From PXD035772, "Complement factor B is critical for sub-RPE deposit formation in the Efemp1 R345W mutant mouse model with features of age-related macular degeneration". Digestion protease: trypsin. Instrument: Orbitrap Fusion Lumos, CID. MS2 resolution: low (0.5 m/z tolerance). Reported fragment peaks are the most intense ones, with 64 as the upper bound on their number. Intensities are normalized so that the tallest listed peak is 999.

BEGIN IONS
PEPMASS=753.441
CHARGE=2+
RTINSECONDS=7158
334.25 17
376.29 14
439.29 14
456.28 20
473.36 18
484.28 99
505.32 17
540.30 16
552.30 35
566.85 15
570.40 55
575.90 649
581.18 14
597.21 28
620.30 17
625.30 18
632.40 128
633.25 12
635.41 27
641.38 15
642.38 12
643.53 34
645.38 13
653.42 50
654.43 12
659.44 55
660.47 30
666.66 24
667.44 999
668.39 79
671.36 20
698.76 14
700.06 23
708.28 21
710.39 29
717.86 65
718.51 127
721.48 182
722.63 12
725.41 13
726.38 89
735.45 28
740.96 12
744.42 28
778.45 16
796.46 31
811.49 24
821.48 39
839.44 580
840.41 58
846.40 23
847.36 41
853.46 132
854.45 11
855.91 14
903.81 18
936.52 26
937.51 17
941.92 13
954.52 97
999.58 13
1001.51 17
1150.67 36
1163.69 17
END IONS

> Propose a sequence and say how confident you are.
1. LEIPVTGEPPPK[+229.1629] - firm, 99%

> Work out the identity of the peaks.
b5 552.30
y3 570.40
y9^2 575.90
y10^2 632.40
b6-18 635.41
b6 653.42
b6 iso1 654.43
y4 667.44
y4 iso1 668.39
b7 710.39
prec-18^2 744.42
y5 796.46
a8 811.49
b8-18 821.48
b8 839.44
b8 iso1 840.41
y6 853.46
y6 iso1 854.45
y7 954.52
y9 1150.67

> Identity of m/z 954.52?
m/z 954.52, ion y7, the last 7 residues (TGEPPPK), charge 1+.